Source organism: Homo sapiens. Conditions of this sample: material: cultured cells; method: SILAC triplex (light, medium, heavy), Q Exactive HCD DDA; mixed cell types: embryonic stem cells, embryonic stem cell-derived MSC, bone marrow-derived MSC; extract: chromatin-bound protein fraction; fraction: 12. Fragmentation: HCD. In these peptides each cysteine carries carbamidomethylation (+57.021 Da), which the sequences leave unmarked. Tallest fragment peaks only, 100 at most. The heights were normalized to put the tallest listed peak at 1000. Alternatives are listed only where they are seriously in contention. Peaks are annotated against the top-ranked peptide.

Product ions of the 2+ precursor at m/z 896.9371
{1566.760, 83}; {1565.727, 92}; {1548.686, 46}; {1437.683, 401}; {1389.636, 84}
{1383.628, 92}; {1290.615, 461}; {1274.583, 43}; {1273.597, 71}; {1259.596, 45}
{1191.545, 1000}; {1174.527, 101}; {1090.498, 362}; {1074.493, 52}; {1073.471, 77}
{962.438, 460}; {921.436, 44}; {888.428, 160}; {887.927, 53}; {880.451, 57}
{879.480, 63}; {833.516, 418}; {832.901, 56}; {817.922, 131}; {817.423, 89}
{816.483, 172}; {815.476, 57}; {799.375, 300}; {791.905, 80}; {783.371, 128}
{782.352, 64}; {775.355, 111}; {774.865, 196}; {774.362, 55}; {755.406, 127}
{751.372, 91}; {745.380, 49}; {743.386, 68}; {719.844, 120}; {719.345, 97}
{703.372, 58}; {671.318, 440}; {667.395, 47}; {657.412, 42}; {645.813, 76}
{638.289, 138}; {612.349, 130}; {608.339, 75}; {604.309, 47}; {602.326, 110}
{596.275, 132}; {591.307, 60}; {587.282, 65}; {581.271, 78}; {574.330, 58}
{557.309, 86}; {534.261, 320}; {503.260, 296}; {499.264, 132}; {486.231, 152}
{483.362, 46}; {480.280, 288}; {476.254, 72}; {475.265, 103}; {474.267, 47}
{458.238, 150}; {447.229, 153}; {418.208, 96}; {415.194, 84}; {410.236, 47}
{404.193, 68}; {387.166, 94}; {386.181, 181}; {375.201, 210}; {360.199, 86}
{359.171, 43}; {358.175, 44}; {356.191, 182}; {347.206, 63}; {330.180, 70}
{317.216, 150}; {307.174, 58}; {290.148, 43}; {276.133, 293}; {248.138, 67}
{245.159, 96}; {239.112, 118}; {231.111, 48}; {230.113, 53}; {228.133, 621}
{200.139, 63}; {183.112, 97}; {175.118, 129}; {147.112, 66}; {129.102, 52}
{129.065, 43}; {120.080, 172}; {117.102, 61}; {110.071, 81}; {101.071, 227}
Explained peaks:
| m/z | ion |
|---|---|
| 175.118 | y1 +R |
| 360.199 | y3 +GQ |
| 447.229 | y4 +S |
| 534.261 | y5 +S |
| 671.318 | y6 +H |
| 799.375 | y7 +Q |
| 962.438 | y8 +Y |
| 1090.498 | y9 +Q |
| 1191.545 | y10 +T |
| 596.275 | y10^2 |
| 1290.615 | y11 +V |
| 645.813 | y11^2 |
| 1437.683 | y12 +F |
| 719.345 | y12^2 |
| 1565.727 | y13 +Q |
| 783.371 | y13^2 |
| 228.133 | b2 +(carb)-AI |
| 356.191 | b3 +Q |
| 503.260 | b4 +F |
| 602.326 | b5 +V |
| 703.372 | b6 +T |
| 782.352 | y7-NH3 |
| 1073.471 | y9-NH3 |
| 1174.527 | y10-NH3 |
| 1273.597 | y11-NH3 |
| 774.362 | y13-H2O^2 |
| 774.865 | y13-NH3^2 |
| 486.231 | b4-NH3 |
| 200.139 | a2 |
| 475.265 | a4 |
| 574.330 | a5 |
| 887.927 | parent-H2O^2 |
| 888.428 | parent-NH3^2 |
| 230.113 | int TQ |
| 248.138 | int QF-CO |
| 276.133 | int QF |
| 375.201 | int QFV |
| 101.071 | immonium Q |
| 110.071 | immonium H |
| 120.080 | immonium F |
| 719.844 | y12^2 iso1 |
ID: (carb)-AIQFVTQYQHSSGQR [0.99]
Modifications: carbamylation on the N-terminus
Mass error: -3.1 ppm
Explained intensity: 62%
Backbone bonds with an ion: 12 of 14
Protein match: Protein transport protein Sec23A (SEC23A, Q15436)
Order taken from the database: A1-I2, G13-Q14